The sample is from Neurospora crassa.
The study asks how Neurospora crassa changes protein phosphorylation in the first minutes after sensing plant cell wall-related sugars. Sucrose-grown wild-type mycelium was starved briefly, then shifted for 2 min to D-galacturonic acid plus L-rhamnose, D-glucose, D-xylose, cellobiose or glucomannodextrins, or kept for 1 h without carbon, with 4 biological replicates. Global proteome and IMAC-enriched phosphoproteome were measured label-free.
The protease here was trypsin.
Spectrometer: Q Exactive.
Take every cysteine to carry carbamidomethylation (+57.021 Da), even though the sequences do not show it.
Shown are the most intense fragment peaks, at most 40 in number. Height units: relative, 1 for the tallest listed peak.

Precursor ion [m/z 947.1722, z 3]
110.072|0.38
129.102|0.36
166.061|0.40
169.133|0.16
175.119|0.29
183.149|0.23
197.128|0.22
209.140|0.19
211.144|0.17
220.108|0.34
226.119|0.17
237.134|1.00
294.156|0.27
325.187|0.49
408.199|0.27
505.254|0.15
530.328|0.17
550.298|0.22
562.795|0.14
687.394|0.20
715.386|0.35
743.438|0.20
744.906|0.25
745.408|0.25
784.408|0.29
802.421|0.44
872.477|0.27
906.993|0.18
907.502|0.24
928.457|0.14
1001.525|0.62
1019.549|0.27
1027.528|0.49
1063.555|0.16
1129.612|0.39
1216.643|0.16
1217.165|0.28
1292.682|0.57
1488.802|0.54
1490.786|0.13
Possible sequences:
1. VHGGGPPISPGAPLNPVYKEENVEILR: 0.99
PTMs: none
Chemical formula: C128H203N35O38
Intensity explained: 84%
Bond coverage: 16 of 26
Order taken from the database: V1-H2, P7-I8, P10-A12, L14-N15, P16-V17, N22-V23, E24-L26
Assigned peaks:
  110.072 H immonium
  169.133 internal PV-CO
  175.119 y1
  183.149 internal PI-CO
  197.128 internal PV
  209.140 a2
  211.144 internal PI
  226.119 internal PGA
  237.134 b2
  294.156 b3
  325.187 internal PLN
  408.199 b5
  505.254 b6
  530.328 y4
  550.298 internal PGAPLN
  562.795 b13^2
  687.394 a8
  715.386 b8
  743.438 y6
  744.906 y12^2
  745.408 y12^2 13C
  784.408 b9-H2O
  802.421 b9
  872.477 y7
  906.993 y15^2
  907.502 y15^2 13C
  1001.525 y8
  1019.549 y18^2
  1027.528 b12
  1129.612 y9
  1292.682 y10
  1488.802 y12